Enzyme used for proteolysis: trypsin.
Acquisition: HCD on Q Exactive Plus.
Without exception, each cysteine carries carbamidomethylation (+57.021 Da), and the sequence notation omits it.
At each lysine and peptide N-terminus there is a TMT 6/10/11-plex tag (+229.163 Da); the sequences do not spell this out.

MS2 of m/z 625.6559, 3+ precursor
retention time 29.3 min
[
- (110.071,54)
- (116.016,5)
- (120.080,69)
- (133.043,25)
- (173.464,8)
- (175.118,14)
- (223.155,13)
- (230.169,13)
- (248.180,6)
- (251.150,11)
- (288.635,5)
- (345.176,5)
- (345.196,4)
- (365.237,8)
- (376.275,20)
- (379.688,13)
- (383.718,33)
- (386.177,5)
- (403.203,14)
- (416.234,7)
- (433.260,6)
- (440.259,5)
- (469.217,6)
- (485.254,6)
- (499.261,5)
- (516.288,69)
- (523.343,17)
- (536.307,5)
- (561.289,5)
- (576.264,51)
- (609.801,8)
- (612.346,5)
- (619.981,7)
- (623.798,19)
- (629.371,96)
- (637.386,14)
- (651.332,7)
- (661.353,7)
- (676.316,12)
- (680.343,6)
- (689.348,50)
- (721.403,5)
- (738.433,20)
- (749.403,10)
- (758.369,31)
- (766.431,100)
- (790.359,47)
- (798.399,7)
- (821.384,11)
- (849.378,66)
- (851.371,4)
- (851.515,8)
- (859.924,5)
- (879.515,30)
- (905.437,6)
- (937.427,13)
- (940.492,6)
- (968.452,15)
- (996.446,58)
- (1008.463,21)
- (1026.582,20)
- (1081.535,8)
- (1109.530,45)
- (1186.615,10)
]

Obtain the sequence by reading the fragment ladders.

Precursor m/z 625.6559, charge 3+, neutral mass 1873.946 Da.

y-ion series, C-terminus onward, starting at 19.018 (water plus a proton):
y1 175.118: +156.100 = R
y3 403.203: +228.085 = perhaps M + P, or N + N (order unknown)
y4 516.288: +113.085 = L/I
y5 629.371: +113.083 = L/I
y6 766.431: +137.060 = H
y7 879.515: +113.084 = L/I
y8 1026.582: +147.067 = F
y9 1186.615: +160.033 = C(+57.02)
From the end of the y ladder to the whole peptide (MH+): 688.34 = a gap that this step does not resolve

b-ion ladder, read starting at the N-terminus, from a single proton (1.007):
b1 345.196: +344.189 = D with the terminal +229.16
b2 416.234: +71.038 = A
b3 576.264: +160.030 = C(+57.02)
b4 689.348: +113.084 = L/I
b5 849.378: +160.030 = C(+57.02)
b6 996.446: +147.068 = F
b7 1109.530: +113.084 = L/I

These singly charged ions give only part of the sequence: DACLCFLHLL[gap 228.085]R. L stands for leucine or isoleucine, which have the same mass.

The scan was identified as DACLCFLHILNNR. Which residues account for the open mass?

NN weighs 228.086, for the gap of 228.085.
The peptide's calculated mass is 1873.949 Da.

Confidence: confident
Identified fragments:
y1+ +R	175.12
y3+ +NN	403.20
y4+ +L	516.29
y5+ +I	629.37
y6+ +H	766.43
y6++	383.72
y7+ +L	879.52
y7++	440.26
y8+ +F	1026.58
y9+ +C	1186.62
b1+ +D	345.20
b2+ +A	416.23
b3+ +C	576.26
b4+ +L	689.35
b5+ +C	849.38
b6+ +F	996.45
b7+ +L	1109.53
b8++ +H	623.80
b9++ +I	680.34
y3-NH3+	386.18
y4-NH3+	499.26
y5-NH3+	612.35
y6-NH3+	749.40
a4+	661.35
a5+	821.38
a6+	968.45
a7+	1081.54
p-NH3+++	619.98
int. LH-CO	223.16
int. LH	251.15
imm(H)	110.07
imm(F)	120.08
imm(C(cam))	133.04
intact tag	230.17